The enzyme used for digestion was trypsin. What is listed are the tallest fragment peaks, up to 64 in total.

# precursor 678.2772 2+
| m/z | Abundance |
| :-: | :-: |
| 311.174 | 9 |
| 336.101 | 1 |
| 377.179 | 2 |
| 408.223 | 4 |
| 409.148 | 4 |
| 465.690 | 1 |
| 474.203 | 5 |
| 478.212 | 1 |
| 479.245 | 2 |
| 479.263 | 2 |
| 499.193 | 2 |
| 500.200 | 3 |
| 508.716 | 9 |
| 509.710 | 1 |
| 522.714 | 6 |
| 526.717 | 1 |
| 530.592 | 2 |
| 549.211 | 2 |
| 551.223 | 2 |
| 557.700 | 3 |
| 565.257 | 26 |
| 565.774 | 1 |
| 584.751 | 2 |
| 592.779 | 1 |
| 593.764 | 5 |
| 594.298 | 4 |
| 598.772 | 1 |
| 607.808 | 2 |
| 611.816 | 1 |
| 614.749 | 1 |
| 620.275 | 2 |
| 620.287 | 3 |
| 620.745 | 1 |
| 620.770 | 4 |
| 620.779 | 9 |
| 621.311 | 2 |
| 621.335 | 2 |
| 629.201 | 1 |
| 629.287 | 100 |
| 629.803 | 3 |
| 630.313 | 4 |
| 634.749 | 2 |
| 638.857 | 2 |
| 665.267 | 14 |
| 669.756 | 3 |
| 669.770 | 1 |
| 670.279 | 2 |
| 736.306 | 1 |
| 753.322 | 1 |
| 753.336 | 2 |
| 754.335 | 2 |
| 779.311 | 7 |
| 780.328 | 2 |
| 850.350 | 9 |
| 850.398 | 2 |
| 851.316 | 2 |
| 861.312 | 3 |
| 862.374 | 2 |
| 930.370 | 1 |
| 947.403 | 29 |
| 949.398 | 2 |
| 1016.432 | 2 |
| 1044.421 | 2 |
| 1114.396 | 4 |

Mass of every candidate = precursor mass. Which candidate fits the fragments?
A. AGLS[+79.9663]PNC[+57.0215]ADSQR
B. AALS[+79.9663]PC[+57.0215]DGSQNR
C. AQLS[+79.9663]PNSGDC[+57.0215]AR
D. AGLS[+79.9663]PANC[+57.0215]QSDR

D
Count the b and y ions that match: 8 for A, 0 for B, 2 for C and 10 for D.

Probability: 99%
Peak identities: y_3 at 377.179; y_5 at 665.267; y_6 at 779.311; y_7 at 850.350; y_8 at 947.403; y_8++ at 474.203; y_9 at 1114.396; y_9++ at 557.700; b_4 at 409.148; b_8 at 851.316; y_8-NH3 at 930.370; y_8-NH3++ at 465.690; y_9-H3PO4 at 1016.432; y_9-H3PO4++ at 508.716; y_10-H3PO4++ at 565.257; y_11-H3PO4++ at 593.764; b_4-H3PO4 at 311.174; b_5-H3PO4 at 408.223; b_6-H3PO4 at 479.263; b_8-H3PO4 at 753.336; prec-H3PO4++ at 629.287; prec-NH3++ at 669.756